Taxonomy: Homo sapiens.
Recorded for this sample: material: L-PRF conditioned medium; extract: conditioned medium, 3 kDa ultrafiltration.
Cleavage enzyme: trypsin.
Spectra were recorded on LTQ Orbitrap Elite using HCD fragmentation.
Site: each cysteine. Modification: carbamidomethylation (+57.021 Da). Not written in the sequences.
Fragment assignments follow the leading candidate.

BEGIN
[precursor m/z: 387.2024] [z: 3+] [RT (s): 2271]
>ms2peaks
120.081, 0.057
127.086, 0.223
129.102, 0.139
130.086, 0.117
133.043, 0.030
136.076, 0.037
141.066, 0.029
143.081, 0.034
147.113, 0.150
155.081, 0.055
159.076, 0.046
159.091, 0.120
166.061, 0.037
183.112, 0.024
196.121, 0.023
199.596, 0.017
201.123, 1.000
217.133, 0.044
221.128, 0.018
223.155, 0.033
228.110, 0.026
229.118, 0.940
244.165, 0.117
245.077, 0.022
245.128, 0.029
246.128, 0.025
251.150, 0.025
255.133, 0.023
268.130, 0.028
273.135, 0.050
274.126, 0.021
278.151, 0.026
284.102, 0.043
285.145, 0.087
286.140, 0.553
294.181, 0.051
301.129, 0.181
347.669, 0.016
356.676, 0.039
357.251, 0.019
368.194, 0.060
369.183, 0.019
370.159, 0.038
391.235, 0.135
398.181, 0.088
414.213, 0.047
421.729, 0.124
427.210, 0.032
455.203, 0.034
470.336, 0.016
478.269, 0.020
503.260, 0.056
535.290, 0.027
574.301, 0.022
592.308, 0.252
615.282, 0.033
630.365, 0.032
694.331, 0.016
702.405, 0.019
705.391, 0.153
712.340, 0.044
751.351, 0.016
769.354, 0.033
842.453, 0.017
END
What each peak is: 120.081: immonium F, 127.086: a2, 129.102: y1-H2O, 130.086: y1-NH3, 136.076: immonium Y, 147.113: y1, 155.081: b2, 196.121: y3++, 294.181: y2, 368.194: y10+++, 391.235: y3, 398.181: internal PYH, 414.213: internal YHI, 421.729: y8++, 427.210: a4, 455.203: b4, 478.269: y4, 503.260: y9++, 535.290: y5, 574.301: y6-H2O, 592.308: y6, 705.391: y7, 751.351: b8-H2O, 769.354: b8, 842.453: y8
Top hit: GPYHIGGSPFK (high, 99%)
Calculated monoisotopic mass: 1158.5822 Da
Error: +2.7 ppm
Bonds covered: 10 of 10
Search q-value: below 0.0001
From protein: Filamin-A (FLNA, P21333)
Protein positions: 2503-2513
Organism: Homo sapiens
Neutral mass: 1158.585 Da
Cleavage: one end was not made by the enzyme
Residues the ladder does not order: none